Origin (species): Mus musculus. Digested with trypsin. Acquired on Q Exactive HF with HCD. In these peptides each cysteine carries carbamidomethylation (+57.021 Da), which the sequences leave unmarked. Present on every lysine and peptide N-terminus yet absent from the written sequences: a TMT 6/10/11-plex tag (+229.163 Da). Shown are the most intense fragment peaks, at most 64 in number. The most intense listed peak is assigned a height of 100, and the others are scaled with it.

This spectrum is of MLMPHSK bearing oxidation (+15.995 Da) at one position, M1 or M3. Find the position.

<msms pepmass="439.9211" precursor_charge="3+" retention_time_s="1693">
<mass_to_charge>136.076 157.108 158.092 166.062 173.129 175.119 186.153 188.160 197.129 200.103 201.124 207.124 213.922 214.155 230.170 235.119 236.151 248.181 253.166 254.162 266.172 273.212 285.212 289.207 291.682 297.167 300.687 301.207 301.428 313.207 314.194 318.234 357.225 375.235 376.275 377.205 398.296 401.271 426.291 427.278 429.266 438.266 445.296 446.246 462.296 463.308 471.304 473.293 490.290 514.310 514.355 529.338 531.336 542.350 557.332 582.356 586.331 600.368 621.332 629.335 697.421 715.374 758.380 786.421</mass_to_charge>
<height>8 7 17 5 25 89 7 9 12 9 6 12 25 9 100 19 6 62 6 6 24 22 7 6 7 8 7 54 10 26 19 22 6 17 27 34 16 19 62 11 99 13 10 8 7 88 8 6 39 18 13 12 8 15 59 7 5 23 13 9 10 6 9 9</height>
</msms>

The answer is M1, corresponding to M[Oxidation]LMPHSK. Agreement with b1+ at 377.205 and b2+ at 490.290 is found for M1 but not for M3.

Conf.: 95%
Peak annotations: 230.170 whole tag | 291.682 y3-H2O++ | 300.687 y3++ | 376.275 y1+ | 377.205 b1+ | 426.291 b2-CH4SO+ | 445.296 y2-H2O+ | 462.296 a2+ | 463.308 y2+ | 490.290 b2+ | 557.332 b3-CH4SO+ | 582.356 y3-H2O+ | 600.368 y3+ | 621.332 b3+ | 697.421 y4+